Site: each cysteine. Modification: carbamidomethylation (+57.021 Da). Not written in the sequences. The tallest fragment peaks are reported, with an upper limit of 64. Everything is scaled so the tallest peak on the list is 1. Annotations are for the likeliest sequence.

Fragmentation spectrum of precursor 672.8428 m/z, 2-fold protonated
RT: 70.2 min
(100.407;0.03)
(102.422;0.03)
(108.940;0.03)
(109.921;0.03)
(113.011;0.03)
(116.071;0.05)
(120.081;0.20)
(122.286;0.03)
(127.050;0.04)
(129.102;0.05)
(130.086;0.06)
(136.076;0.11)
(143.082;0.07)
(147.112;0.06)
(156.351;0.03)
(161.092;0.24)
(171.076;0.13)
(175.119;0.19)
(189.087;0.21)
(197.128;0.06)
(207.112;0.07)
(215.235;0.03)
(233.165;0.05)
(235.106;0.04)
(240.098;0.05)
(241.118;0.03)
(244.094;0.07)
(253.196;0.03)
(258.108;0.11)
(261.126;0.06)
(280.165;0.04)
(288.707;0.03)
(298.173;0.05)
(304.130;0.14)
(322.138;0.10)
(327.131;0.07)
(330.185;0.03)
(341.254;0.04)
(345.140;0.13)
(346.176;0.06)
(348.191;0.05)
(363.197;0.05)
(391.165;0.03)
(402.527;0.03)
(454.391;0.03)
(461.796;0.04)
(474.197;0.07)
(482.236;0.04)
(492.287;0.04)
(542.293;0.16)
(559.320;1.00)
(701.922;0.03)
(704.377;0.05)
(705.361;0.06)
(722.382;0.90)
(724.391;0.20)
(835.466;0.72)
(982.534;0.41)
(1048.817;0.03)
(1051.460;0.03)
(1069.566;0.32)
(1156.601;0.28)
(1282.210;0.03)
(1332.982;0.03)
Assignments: 120.081 Imm-F, 136.076 Imm-Y, 161.092 a2, 171.076 b2-H2O, 175.119 y1, 189.087 b2, 197.128 internal PV, 207.112 internal SF-CO, 235.106 internal SF, 258.108 b3-H2O, 280.165 internal PVT-H2O, 298.173 internal PVT, 304.130 internal SSF-H2O, 322.138 internal SSF, 345.140 b4-H2O, 348.191 internal SFL, 363.197 y3, 542.293 y5-NH3, 559.320 y5, 704.377 y6-H2O, 705.361 y6-NH3, 722.382 y6, 835.466 y7, 982.534 y8, 1069.566 y9, 1156.601 y10
Best match: TSSSFLYPVTSR
Certainty: very high, 99%
Chemical formula: C60H93N15O20; Theoretical neutral mass: 1343.6721 Da; Precursor error: -0.8 ppm; Bond coverage: 8 of 11; From protein: Scavenger receptor cysteine-rich domain-containing protein DMBT1 (DMBT1, Q9UGM3); Species: Homo sapiens; Stretches of unproven order: T1-S2, P8-V9, T10-S11

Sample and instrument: The sample was sourced from Homo sapiens. The method of fragmentation was HCD.